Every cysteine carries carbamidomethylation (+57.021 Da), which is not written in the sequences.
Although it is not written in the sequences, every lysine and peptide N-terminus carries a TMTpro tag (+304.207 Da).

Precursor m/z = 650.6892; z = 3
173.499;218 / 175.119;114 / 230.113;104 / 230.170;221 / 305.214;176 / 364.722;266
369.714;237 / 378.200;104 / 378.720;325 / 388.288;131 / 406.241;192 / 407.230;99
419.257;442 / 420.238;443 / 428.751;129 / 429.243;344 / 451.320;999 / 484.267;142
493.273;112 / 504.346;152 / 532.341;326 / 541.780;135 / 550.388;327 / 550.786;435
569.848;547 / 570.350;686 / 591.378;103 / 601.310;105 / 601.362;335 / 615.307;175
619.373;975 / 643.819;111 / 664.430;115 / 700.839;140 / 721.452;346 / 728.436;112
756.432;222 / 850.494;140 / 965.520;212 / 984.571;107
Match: NLSHTQDEGNVK (0.99)
Mods: only the fixed ones; Molecular formula: C70[13C]14H138N20[15N]4O28; Calculated monoisotopic mass: 1949.0463 Da; Mass error: -0.3 ppm; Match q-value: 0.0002; Measured neutral mass: 1949.046 Da; Stretches of unproven order: none
Annotated peaks: 230.113 (int TQ); 305.214 (intact tag); 369.714 (b4-H2O++); 378.720 (b4++); 419.257 (b1); 420.238 (b5-H2O++); 429.243 (b5++); 451.320 (y1); 484.267 (b6-H2O++); 493.273 (b6++); 504.346 (a2); 532.341 (b2); 541.780 (b7-H2O++); 550.388 (y2); 550.786 (b7++); 591.378 (a3); 601.362 (b3-H2O); 615.307 (b8++); 619.373 (b3); 643.819 (b9++); 664.430 (y3); 700.839 (b10++); 721.452 (y4); 728.436 (a4); 756.432 (b4); 850.494 (y5); 965.520 (y6)

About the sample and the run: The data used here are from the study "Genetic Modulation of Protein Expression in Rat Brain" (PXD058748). The sample originates from Rattus norvegicus. The sample: material: whole brain. The sample was digested using trypsin. Setup: Orbitrap Fusion, HCD.